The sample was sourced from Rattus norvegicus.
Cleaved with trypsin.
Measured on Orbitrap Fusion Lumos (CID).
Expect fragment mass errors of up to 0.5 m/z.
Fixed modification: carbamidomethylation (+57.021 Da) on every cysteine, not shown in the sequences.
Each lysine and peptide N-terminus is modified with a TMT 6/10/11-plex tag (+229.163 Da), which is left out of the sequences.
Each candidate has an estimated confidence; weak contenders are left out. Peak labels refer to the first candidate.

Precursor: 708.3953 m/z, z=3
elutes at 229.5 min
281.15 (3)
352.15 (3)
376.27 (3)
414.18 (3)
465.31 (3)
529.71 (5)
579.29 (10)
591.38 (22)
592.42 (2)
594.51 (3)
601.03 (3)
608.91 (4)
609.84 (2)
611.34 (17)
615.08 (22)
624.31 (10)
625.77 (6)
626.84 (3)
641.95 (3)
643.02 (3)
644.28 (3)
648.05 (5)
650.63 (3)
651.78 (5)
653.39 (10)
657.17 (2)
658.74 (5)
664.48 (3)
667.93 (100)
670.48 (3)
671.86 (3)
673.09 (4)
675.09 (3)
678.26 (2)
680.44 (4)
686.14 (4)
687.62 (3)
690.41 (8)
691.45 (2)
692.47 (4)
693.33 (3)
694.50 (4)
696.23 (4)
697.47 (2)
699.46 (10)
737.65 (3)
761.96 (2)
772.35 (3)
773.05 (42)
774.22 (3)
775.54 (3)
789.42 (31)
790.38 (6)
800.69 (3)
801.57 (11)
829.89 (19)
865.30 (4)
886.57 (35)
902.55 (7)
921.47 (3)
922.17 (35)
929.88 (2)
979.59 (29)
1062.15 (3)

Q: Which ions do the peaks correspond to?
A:
281.15 y2
352.15 y3
579.29 y6
692.47 y7
789.42 y8
902.55 y9
611.34 b6^2
667.93 b7^2
773.05 b9^2
801.57 b10^2
829.89 b11^2
886.57 b12^2
922.17 b13^2
979.59 b14^2
790.38 y8 13C

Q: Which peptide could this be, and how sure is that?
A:
* NLDKEYLPIGGLADF: confident

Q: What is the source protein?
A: Aspartate aminotransferase, mitochondrial (Got2, P00507), residues 91 to 105; the same sequence is also encoded elsewhere (other genes: 1).

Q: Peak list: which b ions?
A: b6, b7, b9, b10, b11, b12, b13 and b14.